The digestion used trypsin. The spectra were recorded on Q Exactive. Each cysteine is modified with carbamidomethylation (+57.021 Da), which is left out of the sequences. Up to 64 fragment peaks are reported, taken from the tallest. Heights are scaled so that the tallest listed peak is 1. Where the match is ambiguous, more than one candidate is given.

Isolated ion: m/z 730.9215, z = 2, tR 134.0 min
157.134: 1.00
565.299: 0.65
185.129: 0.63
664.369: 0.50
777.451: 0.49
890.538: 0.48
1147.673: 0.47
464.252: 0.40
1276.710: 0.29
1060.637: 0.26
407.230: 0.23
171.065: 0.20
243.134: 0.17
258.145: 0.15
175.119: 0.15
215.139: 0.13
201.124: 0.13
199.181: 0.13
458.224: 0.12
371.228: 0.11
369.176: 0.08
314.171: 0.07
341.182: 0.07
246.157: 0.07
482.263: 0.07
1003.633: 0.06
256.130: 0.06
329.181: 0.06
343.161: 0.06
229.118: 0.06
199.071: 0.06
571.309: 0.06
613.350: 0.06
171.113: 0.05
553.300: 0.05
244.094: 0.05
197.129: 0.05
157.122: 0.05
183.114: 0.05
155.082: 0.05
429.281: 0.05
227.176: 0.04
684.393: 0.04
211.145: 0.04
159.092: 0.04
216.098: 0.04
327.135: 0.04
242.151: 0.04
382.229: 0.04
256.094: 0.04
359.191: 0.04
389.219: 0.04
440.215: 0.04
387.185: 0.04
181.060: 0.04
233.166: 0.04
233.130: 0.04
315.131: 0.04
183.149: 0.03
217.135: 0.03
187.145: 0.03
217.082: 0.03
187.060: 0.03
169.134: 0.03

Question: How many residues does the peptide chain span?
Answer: It has 14 residues.

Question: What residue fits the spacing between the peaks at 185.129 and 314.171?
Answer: The spacing comes out at 129.042. That corresponds to glutamate (E), residue mass 129.043.

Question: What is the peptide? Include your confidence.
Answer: ALESGLLLVTGPYK (confidence 0.99)

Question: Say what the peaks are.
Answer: internal GP (155.08), a2 (157.13), internal GL (171.11), internal VT-H2O (183.11), b2 (185.13), internal ES-H2O (199.07), internal LL-CO (199.18), internal VT (201.12), internal LE-CO (215.14), internal ES (217.08), internal LL (227.18), internal LE (243.13), internal TGP (256.13), internal SGL (258.15), b3 (314.17), internal SGLL (371.23), internal LESG (387.19), y3-H2O (389.22), y3 (407.23), b5-H2O (440.22), b5 (458.22), y4 (464.25), b6-H2O (553.30), y5 (565.30), b6 (571.31), y6 (664.37), b7 (684.39), y7 (777.45), y8 (890.54), y9 (1003.63), y10 (1060.64), y11 (1147.67), y12 (1276.71)

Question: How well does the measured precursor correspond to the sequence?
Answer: The calculated m/z is 730.9216, so the error is -0.1 ppm.

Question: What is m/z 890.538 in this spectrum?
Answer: m/z 890.538, ion y8, the last 8 residues (LLVTGPYK), charge 1+.

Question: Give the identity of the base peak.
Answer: What appears at m/z 157.134 is a2, namely the first 2 residues (AL), charge 1+, minus CO.

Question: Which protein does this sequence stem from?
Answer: 60S ribosomal protein L6 (RL6, B8CBR7, Thalassiosira pseudonana), residues 58 to 71.